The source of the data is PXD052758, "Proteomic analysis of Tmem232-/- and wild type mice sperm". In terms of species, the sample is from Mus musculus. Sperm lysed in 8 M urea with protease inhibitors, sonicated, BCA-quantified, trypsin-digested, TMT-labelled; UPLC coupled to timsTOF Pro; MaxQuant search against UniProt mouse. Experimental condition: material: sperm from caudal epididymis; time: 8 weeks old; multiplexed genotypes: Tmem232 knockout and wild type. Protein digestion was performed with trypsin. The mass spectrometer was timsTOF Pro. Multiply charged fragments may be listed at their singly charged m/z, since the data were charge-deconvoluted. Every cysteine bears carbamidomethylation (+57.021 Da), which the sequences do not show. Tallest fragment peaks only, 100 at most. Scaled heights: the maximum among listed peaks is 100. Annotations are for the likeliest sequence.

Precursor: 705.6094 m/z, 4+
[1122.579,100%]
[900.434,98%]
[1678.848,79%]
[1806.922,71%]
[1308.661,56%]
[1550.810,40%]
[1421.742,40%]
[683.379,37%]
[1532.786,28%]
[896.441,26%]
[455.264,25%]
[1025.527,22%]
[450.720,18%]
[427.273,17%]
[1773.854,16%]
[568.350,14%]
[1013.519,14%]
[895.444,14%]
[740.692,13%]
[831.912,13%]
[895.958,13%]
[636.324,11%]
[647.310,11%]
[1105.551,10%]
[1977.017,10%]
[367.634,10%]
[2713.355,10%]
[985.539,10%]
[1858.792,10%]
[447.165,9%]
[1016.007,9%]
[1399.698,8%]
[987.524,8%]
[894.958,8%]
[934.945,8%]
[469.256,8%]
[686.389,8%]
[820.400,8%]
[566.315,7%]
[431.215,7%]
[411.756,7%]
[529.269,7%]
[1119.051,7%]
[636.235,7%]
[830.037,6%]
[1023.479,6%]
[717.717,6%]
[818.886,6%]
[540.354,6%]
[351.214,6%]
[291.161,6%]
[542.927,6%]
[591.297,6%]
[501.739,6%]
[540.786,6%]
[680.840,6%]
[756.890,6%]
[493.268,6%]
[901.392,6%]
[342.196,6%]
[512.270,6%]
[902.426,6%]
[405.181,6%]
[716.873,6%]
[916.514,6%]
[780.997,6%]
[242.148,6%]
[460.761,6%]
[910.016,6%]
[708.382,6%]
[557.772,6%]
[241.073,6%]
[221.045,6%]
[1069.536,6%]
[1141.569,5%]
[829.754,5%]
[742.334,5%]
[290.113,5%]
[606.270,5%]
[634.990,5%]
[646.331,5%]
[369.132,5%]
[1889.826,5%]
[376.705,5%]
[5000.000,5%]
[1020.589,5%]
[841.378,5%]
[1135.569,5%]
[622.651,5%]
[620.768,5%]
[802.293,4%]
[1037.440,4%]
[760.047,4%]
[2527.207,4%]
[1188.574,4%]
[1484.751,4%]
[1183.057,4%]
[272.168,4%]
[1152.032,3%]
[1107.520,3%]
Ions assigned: 242.148 -> int. LQ; 272.168 -> y2+; 342.196 -> b6++; 427.273 -> a4+; 450.720 -> b8++; 455.264 -> b4+; 568.350 -> b5+; 646.331 -> y10-NH3++; 683.379 -> b6+; 894.958 -> y14-H2O++; 895.444 -> y14-NH3++; 900.434 -> b8+; 1013.519 -> b9+; 1023.479 -> b17-NH3++; 1025.527 -> y8+; 1105.551 -> y9-NH3+; 1122.579 -> y9+; 1141.569 -> b10+; 1308.661 -> y10+; 1421.742 -> y11+; 1532.786 -> y12-NH3+; 1678.848 -> y13+; 1806.922 -> y14+; 1977.017 -> y16+
Possible identities:
  RAQVLDCGLQEQLWPHMESLRPR, 99%
Theoretical neutral mass: 2818.4119 Da
Mass error: -1.2 ppm
Precursor neutral mass: 2818.408 Da
Order taken from the database: R1-V4, E11-Q12, H16-R21, P22-R23